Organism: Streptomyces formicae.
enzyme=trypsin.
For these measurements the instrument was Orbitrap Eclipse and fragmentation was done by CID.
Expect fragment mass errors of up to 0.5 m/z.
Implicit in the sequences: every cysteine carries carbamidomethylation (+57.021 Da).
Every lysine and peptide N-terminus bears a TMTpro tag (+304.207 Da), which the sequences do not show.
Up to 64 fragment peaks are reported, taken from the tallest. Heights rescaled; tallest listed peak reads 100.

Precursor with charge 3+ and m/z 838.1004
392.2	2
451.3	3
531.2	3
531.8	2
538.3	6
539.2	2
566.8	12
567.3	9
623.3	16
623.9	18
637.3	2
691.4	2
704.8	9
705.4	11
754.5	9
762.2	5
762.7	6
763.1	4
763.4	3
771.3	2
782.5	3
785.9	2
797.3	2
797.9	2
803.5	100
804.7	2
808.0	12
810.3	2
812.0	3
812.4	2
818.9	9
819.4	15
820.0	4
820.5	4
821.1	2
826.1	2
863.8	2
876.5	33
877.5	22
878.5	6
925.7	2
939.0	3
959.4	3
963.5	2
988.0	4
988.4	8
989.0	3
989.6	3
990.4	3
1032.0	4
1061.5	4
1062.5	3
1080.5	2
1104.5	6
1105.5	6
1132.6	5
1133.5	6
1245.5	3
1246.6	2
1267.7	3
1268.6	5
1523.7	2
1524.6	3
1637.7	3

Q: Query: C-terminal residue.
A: Arginine, symbol R.

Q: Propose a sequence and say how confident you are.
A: YTYDDVALYDIPAAVSYIR, probability 99%

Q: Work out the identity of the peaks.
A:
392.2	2 [?]
451.3	3 [y3]
531.2	3 [?]
531.8	2 [?]
538.3	6 [y4]
539.2	2 [y4 13C]
566.8	12 [b7++]
567.3	9 [?]
623.3	16 [b8++]
623.9	18 [?]
637.3	2 [?]
691.4	2 [?]
704.8	9 [b9++]
705.4	11 [?]
754.5	9 [?]
762.2	5 [?]
762.7	6 [?]
763.1	4 [?]
763.4	3 [?]
771.3	2 [?]
782.5	3 [?]
785.9	2 [?]
797.3	2 [?]
797.9	2 [?]
803.5	100 [?]
804.7	2 [?]
808.0	12 [?]
810.3	2 [?]
812.0	3 [?]
812.4	2 [?]
818.9	9 [b11++]
819.4	15 [?]
820.0	4 [?]
820.5	4 [?]
821.1	2 [?]
826.1	2 [?]
863.8	2 [?]
876.5	33 [y8]
877.5	22 [y8 13C]
878.5	6 [?]
925.7	2 [?]
939.0	3 [?]
959.4	3 [?]
963.5	2 [?]
988.0	4 [?]
988.4	8 [b15++]
989.0	3 [?]
989.6	3 [?]
990.4	3 [?]
1032.0	4 [?]
1061.5	4 [b6]
1062.5	3 [?]
1080.5	2 [?]
1104.5	6 [?]
1105.5	6 [?]
1132.6	5 [b7]
1133.5	6 [?]
1245.5	3 [b8]
1246.6	2 [b8 13C]
1267.7	3 [y11]
1268.6	5 [?]
1523.7	2 [b10]
1524.6	3 [?]
1637.7	3 [?]

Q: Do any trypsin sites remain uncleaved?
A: Zero.